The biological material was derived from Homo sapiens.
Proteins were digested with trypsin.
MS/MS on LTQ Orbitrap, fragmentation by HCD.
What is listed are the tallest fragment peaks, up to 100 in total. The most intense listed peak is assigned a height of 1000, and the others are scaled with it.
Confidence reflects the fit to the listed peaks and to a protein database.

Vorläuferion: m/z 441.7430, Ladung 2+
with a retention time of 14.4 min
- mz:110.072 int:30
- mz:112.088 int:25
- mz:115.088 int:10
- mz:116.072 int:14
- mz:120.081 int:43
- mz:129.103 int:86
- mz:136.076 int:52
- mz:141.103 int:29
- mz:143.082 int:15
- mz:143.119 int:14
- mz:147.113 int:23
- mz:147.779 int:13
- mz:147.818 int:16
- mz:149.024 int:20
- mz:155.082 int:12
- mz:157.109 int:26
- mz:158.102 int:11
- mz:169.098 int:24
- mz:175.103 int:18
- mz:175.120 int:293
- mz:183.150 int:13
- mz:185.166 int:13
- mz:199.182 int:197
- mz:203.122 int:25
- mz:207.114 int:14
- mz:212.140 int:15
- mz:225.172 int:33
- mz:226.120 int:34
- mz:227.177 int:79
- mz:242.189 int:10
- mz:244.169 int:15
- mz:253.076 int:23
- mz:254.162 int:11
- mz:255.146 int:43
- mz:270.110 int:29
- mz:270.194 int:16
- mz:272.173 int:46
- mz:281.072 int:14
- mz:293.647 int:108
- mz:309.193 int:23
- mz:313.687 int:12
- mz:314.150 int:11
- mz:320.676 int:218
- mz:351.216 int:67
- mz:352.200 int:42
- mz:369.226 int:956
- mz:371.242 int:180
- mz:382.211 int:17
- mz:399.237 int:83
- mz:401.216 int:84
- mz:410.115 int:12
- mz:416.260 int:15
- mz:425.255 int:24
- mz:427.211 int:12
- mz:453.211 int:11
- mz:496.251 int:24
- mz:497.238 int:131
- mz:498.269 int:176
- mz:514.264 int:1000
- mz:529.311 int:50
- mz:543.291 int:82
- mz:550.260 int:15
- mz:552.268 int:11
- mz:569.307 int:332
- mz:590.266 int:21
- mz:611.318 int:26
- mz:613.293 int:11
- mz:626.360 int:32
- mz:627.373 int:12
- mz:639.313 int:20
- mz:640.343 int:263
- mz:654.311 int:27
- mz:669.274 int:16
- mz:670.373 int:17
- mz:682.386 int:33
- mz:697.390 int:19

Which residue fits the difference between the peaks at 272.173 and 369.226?
With a residue mass of 97.053, proline (P) matches the gap of 97.053.

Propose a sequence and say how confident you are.
RIEDPPR
How sure: probable, 95%

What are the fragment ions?
immonium R-NH3 (112.088), y1-H2O (157.109), y1 (175.120), y2-H2O (254.162), y2-NH3 (255.146), b2 (270.194), y2 (272.173), y3-H2O (351.216), y3-NH3 (352.200), y3 (369.226), a3 (371.242), b3-NH3 (382.211), b3 (399.237), b4-H2O (496.251), b4-NH3 (497.238), b4 (514.264), b5 (611.318), y5 (613.293)

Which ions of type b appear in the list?
b2, b3, b4 and b5.

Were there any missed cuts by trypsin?
No cut occurred after R1, so the count is 1.

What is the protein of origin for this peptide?
Actin-related protein 2 (ACTR2, P61160), residues 343 to 349.

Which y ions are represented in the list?
y1, y2, y3 and y5.